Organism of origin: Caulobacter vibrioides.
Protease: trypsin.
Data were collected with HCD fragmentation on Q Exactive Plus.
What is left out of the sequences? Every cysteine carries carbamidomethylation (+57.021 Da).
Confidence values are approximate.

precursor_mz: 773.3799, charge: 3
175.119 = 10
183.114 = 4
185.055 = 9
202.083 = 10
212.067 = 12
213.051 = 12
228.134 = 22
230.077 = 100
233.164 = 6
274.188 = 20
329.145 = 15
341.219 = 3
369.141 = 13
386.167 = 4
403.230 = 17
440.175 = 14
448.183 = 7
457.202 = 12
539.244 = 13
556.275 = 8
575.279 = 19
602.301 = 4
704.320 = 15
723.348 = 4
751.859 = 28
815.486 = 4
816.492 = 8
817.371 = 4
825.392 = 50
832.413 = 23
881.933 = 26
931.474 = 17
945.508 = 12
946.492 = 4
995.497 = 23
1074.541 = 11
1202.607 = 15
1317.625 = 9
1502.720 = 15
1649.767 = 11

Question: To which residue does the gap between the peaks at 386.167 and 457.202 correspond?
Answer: A difference of 71.035 is observed; it matches alanine (A), residue mass 71.037.

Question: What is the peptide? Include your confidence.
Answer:
1) DNVGAVIFGQDQEIKEGDEVR, near certain, 99%

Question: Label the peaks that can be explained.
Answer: y1 +R 175.119 | y2 +V 274.188 | y3 +E 403.230 | y5 +GD 575.279 | y6 +E 704.320 | y7 +K 832.413 | y8 +I 945.508 | y9 +E 1074.541 | y10 +Q 1202.607 | y11 +D 1317.625 | y12 2+ +Q 723.348 | y13 +G 1502.720 | y13 2+ 751.859 | y14 +F 1649.767 | y14 2+ 825.392 | y15 2+ +I 881.933 | y16 2+ +V 931.474 | y18 2+ +GA 995.497 | b2 +DN 230.077 | b3 +V 329.145 | b4 +G 386.167 | b5 +A 457.202 | b6 +V 556.275 | b2-H2O 212.067 | b2-NH3 213.051 | b4-NH3 369.141 | b5-NH3 440.175 | b6-NH3 539.244 | a2 202.083 | VGA internal 228.134 | GAVI internal 341.219 | FGQD internal 448.183

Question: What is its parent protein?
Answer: ATP synthase subunit alpha (atpA, B8H5I2), residues 70 to 90.